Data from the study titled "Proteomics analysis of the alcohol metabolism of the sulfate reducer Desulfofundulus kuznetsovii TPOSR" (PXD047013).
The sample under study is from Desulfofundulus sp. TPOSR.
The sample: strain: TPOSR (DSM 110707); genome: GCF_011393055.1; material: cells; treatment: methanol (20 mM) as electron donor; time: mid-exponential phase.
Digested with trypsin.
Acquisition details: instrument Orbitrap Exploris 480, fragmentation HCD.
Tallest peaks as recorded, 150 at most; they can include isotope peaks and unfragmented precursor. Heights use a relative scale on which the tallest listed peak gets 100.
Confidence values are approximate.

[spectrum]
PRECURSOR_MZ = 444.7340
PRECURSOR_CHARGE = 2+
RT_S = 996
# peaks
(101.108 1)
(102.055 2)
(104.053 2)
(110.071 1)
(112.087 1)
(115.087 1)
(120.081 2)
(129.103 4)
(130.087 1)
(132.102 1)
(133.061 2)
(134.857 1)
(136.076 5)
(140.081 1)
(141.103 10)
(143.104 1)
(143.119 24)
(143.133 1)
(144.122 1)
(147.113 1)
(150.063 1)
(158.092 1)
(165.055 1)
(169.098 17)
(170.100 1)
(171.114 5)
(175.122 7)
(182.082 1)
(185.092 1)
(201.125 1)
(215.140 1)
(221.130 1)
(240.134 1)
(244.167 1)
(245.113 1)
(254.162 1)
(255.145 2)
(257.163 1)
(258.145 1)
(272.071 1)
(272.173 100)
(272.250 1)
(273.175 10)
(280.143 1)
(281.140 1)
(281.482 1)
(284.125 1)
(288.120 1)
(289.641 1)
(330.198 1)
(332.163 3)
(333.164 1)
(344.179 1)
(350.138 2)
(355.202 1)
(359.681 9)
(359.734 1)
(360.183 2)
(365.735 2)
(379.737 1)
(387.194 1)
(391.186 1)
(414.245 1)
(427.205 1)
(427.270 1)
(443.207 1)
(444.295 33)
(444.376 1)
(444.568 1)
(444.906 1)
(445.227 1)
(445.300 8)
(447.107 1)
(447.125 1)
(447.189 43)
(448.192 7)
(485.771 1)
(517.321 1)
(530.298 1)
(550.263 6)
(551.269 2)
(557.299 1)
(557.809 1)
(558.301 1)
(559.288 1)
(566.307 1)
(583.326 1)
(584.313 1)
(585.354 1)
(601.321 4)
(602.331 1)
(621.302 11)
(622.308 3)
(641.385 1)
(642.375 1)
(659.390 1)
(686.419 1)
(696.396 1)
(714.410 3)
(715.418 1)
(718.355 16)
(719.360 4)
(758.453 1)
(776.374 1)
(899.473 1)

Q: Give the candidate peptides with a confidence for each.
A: GIPAYDPR (high, 99%)

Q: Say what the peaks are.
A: 112.087 -> immonium R-NH3; 136.076 -> immonium Y; 141.103 -> PA-CO internal; 143.119 -> a2; 144.122 -> a2 iso1; 158.092 -> y1-NH3; 169.098 -> PA internal; 170.100 -> PA internal iso1; 171.114 -> b2; 175.122 -> y1; 254.162 -> y2-H2O; 255.145 -> y2-NH3; 272.173 -> y2; 273.175 -> y2 iso1; 332.163 -> PAY internal; 333.164 -> PAY internal iso1; 350.138 -> AYD internal; 359.681 -> y6 2+; 360.183 -> y6 2+ iso1; 447.189 -> PAYD internal; 448.192 -> PAYD internal iso1; 550.263 -> y4; 551.269 -> y4 iso1; 621.302 -> y5; 622.308 -> y5 iso1; 718.355 -> y6; 719.360 -> y6 iso1

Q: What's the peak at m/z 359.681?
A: The peak at m/z 359.681 is y6 2+: the last 6 residues (PAYDPR), charge 2+.

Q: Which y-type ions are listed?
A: y1, y2, y4, y5 and y6.